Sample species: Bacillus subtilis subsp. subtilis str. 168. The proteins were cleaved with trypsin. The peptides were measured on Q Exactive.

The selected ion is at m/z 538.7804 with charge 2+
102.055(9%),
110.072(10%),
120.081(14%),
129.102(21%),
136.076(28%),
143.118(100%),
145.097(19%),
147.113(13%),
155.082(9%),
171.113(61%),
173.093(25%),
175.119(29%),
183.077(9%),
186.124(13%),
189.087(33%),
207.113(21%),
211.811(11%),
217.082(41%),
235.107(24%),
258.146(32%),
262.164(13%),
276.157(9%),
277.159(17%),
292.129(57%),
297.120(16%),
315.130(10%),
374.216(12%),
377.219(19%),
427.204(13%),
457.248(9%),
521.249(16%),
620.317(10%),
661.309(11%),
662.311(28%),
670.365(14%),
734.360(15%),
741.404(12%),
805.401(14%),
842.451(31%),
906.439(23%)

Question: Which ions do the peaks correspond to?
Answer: 175.119 is y1 +R, 374.216 is y3 +AQ, 521.249 is y4 +M[+15.9949], 620.317 is y5 +V, 734.360 is y6 +N, 805.401 is y7 +A, 906.439 is y8 +T, 171.113 is b2 +AV, 457.248 is y4-CH4SO, 670.365 is y6-CH4SO, 741.404 is y7-CH4SO, 842.451 is y8-CH4SO, 143.118 is a2

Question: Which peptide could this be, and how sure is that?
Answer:
* AVTANVM[+15.9949]AQR (prob. 0.99)

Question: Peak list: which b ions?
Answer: b2.

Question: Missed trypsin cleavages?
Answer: None.